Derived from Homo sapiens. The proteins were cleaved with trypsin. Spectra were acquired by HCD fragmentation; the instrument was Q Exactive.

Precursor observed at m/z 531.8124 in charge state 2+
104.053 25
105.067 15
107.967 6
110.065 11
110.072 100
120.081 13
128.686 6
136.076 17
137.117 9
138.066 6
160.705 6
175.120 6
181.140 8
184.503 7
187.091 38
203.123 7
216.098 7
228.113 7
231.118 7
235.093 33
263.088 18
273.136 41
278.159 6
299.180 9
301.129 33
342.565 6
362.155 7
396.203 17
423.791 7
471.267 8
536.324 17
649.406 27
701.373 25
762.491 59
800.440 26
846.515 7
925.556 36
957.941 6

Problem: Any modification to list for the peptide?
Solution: Yes, report a heavy SILAC label on R9.

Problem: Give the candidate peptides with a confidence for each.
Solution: HYLLAAVNR(+6) (firm, 99%)

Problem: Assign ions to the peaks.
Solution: 110.072 [H immonium] | 762.491 [y7] | 273.136 [a2] | 925.556 [y8] | 301.129 [b2] | 649.406 [y6] | 396.203 [b3-H2O] | 536.324 [y5] | 136.076 [Y immonium] | 181.140 [y1]

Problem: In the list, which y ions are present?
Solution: y1, y5, y6, y7 and y8.

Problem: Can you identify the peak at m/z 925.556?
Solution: m/z 925.556 = y8; the last 8 residues (YLLAAVNR), charge 1+.